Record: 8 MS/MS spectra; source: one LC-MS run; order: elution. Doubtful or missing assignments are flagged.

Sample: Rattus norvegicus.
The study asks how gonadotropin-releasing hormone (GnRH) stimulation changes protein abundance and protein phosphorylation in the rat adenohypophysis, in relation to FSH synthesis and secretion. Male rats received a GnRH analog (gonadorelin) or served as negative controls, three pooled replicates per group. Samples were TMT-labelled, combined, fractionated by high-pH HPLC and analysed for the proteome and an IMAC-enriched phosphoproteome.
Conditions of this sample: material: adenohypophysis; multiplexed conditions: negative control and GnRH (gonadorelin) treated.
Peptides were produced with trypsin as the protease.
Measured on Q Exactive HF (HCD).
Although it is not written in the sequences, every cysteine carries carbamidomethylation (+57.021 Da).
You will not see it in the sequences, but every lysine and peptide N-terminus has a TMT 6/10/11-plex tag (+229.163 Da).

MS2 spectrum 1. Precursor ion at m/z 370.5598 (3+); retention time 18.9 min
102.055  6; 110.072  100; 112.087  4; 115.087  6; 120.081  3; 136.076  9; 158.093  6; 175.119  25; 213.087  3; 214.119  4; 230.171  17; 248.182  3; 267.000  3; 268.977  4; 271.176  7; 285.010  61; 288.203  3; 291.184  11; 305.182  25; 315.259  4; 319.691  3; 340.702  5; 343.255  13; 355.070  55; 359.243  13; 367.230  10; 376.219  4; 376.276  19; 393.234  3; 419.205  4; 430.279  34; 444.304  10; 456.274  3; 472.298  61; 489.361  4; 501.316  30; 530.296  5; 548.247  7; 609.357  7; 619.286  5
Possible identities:
#1 LEHAAALR, probability 0.99
Fragment matches: 110.072 [imm H], 472.298 [b2], 430.279 [y4], 501.316 [y5], 175.119 [y1], 305.182 [b3++], 230.171 [intact tag], 343.255 [b1], 359.243 [y3], 444.304 [a2], 609.357 [b3], 271.176 [y2-NH3], 102.055 [imm E], 158.093 [y1-NH3], 340.702 [b4++], 214.119 [int. AAA], 112.087 [imm R-NH3], 376.219 [b5++], 315.259 [a1], 319.691 [y6++], 288.203 [y2]

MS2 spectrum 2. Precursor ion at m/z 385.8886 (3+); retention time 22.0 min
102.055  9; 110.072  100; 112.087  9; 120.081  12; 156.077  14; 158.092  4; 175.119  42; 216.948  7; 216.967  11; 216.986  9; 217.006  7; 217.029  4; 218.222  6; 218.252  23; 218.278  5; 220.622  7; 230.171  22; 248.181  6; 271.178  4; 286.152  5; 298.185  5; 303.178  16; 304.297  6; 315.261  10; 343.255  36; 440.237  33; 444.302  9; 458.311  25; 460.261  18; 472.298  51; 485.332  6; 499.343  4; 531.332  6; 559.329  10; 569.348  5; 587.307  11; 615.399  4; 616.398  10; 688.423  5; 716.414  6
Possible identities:
#1 LEPFHQR, probability 0.99
Fragment matches: 110.072 [imm H], 472.298 [b2], 175.119 [y1], 343.255 [b1], 440.237 [y3], 230.171 [intact tag], 303.178 [y2], 120.081 [imm F], 587.307 [y4], 315.261 [a1], 112.087 [imm R-NH3], 444.302 [a2], 102.055 [imm E], 220.622 [y3++], 716.414 [b4], 688.423 [a4], 286.152 [y2-NH3], 569.348 [b3], 158.092 [y1-NH3]

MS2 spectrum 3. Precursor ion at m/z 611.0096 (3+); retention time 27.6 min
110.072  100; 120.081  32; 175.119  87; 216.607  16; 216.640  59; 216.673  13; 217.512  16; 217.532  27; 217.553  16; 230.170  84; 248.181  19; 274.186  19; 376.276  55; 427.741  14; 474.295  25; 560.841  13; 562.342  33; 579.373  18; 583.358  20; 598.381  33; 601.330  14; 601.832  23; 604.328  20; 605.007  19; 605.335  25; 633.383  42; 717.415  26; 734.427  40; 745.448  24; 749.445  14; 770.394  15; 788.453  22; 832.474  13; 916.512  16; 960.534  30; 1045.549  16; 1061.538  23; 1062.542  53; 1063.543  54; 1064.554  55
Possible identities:
#1 ASPLFSQHTAADK, probability 0.99
Fragment matches: 110.072 [imm H], 230.170 [intact tag], 376.276 [y1], 633.383 [y4], 734.427 [y5], 598.381 [b4], 562.342 [y3], 120.081 [imm F], 960.534 [b7], 605.335 [precursor-NH3+++], 745.448 [b5], 605.007 [precursor-H2O+++], 832.474 [b6]

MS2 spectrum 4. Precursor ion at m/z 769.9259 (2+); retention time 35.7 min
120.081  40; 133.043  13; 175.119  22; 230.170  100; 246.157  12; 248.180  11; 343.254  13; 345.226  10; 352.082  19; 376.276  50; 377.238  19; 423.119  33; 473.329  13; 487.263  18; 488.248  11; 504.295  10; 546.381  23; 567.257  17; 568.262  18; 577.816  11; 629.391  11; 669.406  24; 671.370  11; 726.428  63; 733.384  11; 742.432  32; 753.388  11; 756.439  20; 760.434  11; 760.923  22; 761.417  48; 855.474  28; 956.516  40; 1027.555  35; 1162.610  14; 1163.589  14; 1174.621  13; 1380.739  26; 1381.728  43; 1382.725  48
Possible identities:
#1 FNQNMEGLK, probability 0.99
Fragment matches: 230.170 [intact tag], 376.276 [y1], 761.417 [precursor-NH3++], 120.081 [imm F], 546.381 [y3], 760.923 [precursor-H2O++], 377.238 [b1], 1162.610 [y8], 733.384 [b4]

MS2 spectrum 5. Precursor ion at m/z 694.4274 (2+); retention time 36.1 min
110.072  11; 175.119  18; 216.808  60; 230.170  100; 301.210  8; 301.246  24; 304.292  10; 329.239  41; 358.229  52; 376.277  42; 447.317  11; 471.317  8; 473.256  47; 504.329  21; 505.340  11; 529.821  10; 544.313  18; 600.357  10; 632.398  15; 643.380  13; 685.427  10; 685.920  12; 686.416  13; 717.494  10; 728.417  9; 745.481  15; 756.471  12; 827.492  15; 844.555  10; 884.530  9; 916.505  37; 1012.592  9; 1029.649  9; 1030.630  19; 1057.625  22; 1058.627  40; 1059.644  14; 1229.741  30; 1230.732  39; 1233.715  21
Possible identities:
#1 QWVLQQK, probability 0.99
Fragment matches: 230.170 [intact tag], 358.229 [b1], 376.277 [y1], 504.329 [y2], 1030.630 [y6], 544.313 [b2], 632.398 [y3], 745.481 [y4], 643.380 [b3], 686.416 [precursor-NH3++ isotope], 756.471 [b4], 685.920 [precursor-NH3++], 685.427 [precursor-H2O++], 844.555 [y5], 1012.592 [b6], 884.530 [b5]

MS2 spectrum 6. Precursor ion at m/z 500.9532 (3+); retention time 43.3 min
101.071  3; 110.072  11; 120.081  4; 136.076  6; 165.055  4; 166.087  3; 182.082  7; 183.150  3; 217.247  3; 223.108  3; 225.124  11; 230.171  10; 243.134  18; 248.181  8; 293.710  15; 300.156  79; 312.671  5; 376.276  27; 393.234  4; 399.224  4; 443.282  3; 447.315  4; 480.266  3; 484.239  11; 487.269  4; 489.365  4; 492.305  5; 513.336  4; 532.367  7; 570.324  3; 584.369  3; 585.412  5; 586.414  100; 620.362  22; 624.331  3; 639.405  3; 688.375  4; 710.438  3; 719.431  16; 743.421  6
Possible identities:
#1 LETDPDIIISR, probability 0.60
#2 YGVASTCRK selected as M+1, probability 0.10
Fragment matches, taking the likeliest candidate: 230.171 [intact tag], 688.375 [b4], 584.369 [y5-NH3]

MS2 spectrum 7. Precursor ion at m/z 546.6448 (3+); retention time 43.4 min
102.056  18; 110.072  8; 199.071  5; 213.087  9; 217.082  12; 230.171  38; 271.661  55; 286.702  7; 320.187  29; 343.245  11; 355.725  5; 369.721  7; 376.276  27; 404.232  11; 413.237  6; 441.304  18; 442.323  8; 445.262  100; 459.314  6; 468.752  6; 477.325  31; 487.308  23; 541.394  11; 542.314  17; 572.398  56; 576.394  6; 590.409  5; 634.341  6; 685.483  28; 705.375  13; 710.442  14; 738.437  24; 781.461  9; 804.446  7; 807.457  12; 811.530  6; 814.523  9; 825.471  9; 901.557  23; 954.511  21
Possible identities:
#1 FQEAVEEVTK, probability 0.90
Fragment matches: 230.171 [intact tag], 477.325 [y2], 376.276 [y1], 102.056 [imm E], 705.375 [b4], 804.446 [b5], 634.341 [b3], 576.394 [y3], 459.314 [y2-H2O]

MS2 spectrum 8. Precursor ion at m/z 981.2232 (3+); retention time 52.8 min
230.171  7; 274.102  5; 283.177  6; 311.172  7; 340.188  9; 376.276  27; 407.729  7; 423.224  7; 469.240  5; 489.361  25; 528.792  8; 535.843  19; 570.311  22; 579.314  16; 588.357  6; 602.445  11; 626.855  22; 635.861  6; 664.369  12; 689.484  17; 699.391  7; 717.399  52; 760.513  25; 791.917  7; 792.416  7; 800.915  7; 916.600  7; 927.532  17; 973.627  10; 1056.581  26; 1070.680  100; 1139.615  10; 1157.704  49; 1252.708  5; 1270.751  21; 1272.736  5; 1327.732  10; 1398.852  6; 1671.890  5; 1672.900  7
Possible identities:
#1 VTASEPLETLGSEGALSPGGVASLLK, probability 0.99
Fragment matches: 1070.680 [y9], 717.399 [b5], 1157.704 [y10], 376.276 [y1], 1056.581 [b8], 489.361 [y2], 760.513 [y5], 535.843 [y9++], 927.532 [b7], 602.445 [y3], 1327.732 [b11], 1139.615 [b9-H2O], 973.627 [y8], 340.188 [int. EPL], 230.171 [intact tag], 916.600 [y7], 311.172 [int. PGGV], 699.391 [b5-H2O], 1398.852 [y13], 588.357 [b4], 1252.708 [b10-H2O], 469.240 [int. PGGVAS], 274.102 [int. GSE]